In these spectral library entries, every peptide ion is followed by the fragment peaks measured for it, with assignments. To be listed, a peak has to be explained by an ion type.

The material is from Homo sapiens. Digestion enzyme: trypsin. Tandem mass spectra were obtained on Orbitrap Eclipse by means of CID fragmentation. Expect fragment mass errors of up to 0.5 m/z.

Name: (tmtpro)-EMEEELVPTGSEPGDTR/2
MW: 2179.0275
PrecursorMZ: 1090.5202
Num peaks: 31
434.31 7 b1
545.41 19 y5
565.22 3 b2
694.42 8 b3
761.44 3 y7
818.47 5 y8
823.46 11 b4
919.42 4 y9
924.45 5 a5
952.51 33 b5
953.52 3 b5 iso1
998.48 5 y10-H2O
1016.53 100 y10
1017.48 14 y10 iso1
1047.49 5 b6-H2O
1065.55 44 b6
1066.44 4 b6 iso1
1115.62 9 y11
1116.48 2 y11 iso1
1146.70 4 b7-H2O
1164.67 99 b7
1165.59 6 b7 iso1
1228.76 9 y12
1357.59 9 y13
1486.77 5 y14
1615.86 5 y15
1617.75 3 b12-H2O
1635.81 15 b12
1746.85 10 y16
1904.92 31 b15
1905.95 4 b15 iso1
ID confidence: almost certain, 99%